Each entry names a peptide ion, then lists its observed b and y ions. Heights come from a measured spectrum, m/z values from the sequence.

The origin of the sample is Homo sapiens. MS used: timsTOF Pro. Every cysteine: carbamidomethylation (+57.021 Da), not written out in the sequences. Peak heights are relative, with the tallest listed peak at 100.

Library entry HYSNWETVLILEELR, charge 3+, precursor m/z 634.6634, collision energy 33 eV
m=301.13;h=36 (b2+),
m=388.16;h=22 (b3+),
m=409.17;h=79 (b6++),
m=417.25;h=57 (y3+),
m=459.69;h=38 (b7++),
m=502.20;h=100 (b4+),
m=509.22;h=33 (b8++),
m=546.29;h=71 (y4+),
m=659.37;h=50 (y5+),
m=688.28;h=39 (b5+),
m=772.46;h=65 (y6+),
m=817.33;h=33 (b6+),
m=885.54;h=52 (y7+),
m=918.37;h=41 (b7+),
m=984.61;h=21 (y8+),
m=1017.44;h=30 (b8+),
m=1085.66;h=40 (y9+),
m=1130.53;h=20 (b9+)

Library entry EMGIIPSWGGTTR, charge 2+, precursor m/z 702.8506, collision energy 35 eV
m=318.11;h=84 (b3+),
m=431.20;h=41 (b4+),
m=491.26;h=62 (y5+),
m=544.28;h=79 (b5+),
m=677.34;h=68 (y6+),
m=861.42;h=98 (y8+),
m=974.51;h=34 (y9+),
m=1144.61;h=100 (y11+)

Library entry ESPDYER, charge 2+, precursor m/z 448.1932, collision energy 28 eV
m=217.08;h=37 (b2+),
m=304.16;h=51 (y2+),
m=467.22;h=77 (y3+),
m=582.25;h=100 (y4+),
m=592.22;h=29 (b5+),
m=679.30;h=41 (y5+),
m=766.34;h=26 (y6+)

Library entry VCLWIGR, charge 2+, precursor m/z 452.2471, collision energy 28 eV
m=260.11;h=32 (b2+),
m=345.22;h=54 (y3+),
m=373.19;h=89 (b3+),
m=531.30;h=33 (y4+),
m=644.39;h=100 (y5+),
m=729.38;h=17 (b6+),
m=804.42;h=55 (y6+)

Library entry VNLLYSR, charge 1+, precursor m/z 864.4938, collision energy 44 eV
m=327.20;h=76 (b3+),
m=538.30;h=100 (y4+),
m=603.35;h=20 (b5+),
m=690.38;h=64 (b6+),
m=765.43;h=49 (y6+)

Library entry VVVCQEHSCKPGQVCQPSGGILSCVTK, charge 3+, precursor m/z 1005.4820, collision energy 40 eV
m=594.29;h=100 (y5+),
m=715.34;h=10 (b6+),
m=753.38;h=66 (y14++),
m=820.46;h=55 (y7+),
m=852.40;h=72 (b7+),
m=934.50;h=10 (y9+),
m=939.44;h=97 (b8+),
m=948.93;h=42 (b16++),
m=958.49;h=86 (y18++),
m=1021.53;h=30 (y10+),
m=1038.51;h=48 (y19++),
m=1097.99;h=75 (b20++),
m=1118.59;h=64 (y11+),
m=1227.56;h=46 (b10+),
m=1384.14;h=40 (b25++)